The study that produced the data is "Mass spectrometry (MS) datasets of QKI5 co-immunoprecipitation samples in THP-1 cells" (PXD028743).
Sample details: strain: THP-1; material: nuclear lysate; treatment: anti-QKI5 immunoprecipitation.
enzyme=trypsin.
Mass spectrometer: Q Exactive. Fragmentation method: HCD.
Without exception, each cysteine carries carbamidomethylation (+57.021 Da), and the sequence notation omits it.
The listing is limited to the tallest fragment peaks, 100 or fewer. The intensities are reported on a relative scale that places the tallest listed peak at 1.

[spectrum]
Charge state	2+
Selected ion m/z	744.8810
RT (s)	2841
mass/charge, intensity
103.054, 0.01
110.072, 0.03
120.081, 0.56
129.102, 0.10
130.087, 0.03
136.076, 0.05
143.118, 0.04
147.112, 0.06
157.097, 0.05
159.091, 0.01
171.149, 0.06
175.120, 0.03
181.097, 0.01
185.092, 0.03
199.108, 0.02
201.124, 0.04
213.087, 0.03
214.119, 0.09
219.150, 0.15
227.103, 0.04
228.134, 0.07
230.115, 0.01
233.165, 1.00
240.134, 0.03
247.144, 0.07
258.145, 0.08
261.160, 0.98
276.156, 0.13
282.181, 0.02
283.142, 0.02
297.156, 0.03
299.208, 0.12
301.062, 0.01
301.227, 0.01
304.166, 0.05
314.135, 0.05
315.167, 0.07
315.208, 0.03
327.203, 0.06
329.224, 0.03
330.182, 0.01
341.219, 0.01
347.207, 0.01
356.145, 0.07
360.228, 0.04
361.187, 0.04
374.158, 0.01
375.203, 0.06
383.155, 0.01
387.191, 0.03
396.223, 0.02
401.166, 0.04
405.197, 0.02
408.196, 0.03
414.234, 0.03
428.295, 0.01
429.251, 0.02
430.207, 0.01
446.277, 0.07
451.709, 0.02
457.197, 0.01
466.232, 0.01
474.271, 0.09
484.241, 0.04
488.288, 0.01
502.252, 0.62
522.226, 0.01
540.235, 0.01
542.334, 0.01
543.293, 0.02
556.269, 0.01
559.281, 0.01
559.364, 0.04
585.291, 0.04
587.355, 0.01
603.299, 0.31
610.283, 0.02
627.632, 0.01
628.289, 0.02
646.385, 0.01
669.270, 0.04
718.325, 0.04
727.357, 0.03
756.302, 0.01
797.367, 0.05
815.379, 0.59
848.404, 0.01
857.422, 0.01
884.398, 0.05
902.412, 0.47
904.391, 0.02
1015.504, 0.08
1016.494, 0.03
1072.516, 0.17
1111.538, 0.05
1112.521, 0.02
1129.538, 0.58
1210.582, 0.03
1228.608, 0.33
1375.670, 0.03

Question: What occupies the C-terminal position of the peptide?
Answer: It is lysine (K).

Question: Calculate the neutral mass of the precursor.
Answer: 1487.747 Da = 2 × (m/z − 1.00728).

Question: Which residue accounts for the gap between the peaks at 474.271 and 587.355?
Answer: The match is leucine or isoleucine (L/I): gap 113.084, residue mass 113.084.

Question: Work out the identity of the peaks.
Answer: 147.112 [y1]; 276.156 [y2]; 405.197 [y3]; 502.252 [y4]; 603.299 [y5]; 718.325 [y6]; 815.379 [y7]; 408.196 [y7^2+]; 902.412 [y8]; 451.709 [y8^2+]; 1015.504 [y9]; 1072.516 [y10]; 1129.538 [y11]; 1228.608 [y12]; 1375.670 [y13]; 261.160 [b2]; 360.228 [b3]; 474.271 [b5]; 587.355 [b6]; 129.102 [y1-H2O]; 130.087 [y1-NH3]; 258.145 [y2-H2O]; 387.191 [y3-H2O]; 484.241 [y4-H2O]; 585.291 [y5-H2O]; 797.367 [y7-H2O]; 884.398 [y8-H2O]; 1112.521 [y11-NH3]; 556.269 [y11-H2O^2+]; 233.165 [a2]; 446.277 [a5]; 559.364 [a6]; 157.097 [VG internal]; 181.097 [TP-H2O internal]; 185.092 [SP internal]; 199.108 [TP internal]; 201.124 [LS internal]; 213.087 [PD internal]; 214.119 [VGG internal]; 219.150 [FV-CO internal]; 227.103 [PE internal]; 228.134 [GGL internal]; 247.144 [FV internal]; 304.166 [FVG internal]; 314.135 [PDT internal]; 315.167 [GGLS internal]; 327.203 [VGGL internal]; 356.145 [PEE internal]; 361.187 [FVGG internal]; 401.166 [SPDT internal]; 669.270 [PDTPEE internal]; 120.081 [Imm-F]

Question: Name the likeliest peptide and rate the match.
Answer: IFVGGLSPDTPEEK
Confidence: confident, 99%

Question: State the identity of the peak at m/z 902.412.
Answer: m/z 902.412 is identified as y8, representing the last 8 residues (SPDTPEEK), charge 1+.